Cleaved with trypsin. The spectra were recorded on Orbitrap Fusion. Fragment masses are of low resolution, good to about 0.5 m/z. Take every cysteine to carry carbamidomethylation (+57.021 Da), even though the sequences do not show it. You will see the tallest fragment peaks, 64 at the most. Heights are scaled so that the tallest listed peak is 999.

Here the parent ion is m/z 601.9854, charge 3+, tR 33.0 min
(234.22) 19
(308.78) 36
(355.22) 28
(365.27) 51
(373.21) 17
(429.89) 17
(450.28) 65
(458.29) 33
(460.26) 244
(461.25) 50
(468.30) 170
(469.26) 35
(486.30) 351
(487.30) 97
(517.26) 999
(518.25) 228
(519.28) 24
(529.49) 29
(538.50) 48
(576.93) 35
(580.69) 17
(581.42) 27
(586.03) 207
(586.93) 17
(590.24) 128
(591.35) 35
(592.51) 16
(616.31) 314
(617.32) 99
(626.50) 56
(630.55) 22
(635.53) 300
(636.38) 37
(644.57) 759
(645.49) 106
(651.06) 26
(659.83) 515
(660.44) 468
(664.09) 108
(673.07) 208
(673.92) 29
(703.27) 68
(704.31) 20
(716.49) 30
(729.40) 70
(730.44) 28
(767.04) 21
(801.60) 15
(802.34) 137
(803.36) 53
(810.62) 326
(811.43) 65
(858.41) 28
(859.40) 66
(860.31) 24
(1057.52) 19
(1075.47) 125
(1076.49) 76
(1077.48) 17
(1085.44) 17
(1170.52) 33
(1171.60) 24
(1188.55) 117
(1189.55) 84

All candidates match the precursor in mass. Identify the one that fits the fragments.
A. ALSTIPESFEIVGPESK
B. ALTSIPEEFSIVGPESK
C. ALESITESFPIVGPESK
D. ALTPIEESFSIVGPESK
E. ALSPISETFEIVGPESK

ALSTIPESFEIVGPESK, option A. Per candidate, the matched b and y ions number 17 for A, 14 for B, 13 for C, 11 for D and 13 for E.

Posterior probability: 99%
Marked peaks: 308.78 y6²⁺; 355.22 b4-H2O; 365.27 y7²⁺; 373.21 b4; 458.29 a5; 460.26 y4; 461.25 y4 isotope; 468.30 b5-H2O; 469.26 b5-H2O isotope; 486.30 b5; 487.30 b5 isotope; 517.26 y5; 518.25 y5 isotope; 586.03 b11-H2O²⁺; 616.31 y6; 617.32 y6 isotope; 635.53 b12-H2O²⁺; 644.57 b12²⁺; 659.83 y12²⁺; 664.09 b13-H2O²⁺; 673.07 b13²⁺; 716.49 y13²⁺; 729.40 y7; 730.44 y7 isotope; 767.04 y14²⁺; 810.62 y15²⁺; 858.41 y8; 1075.47 b10; 1076.49 b10 isotope; 1188.55 b11; 1189.55 b11 isotope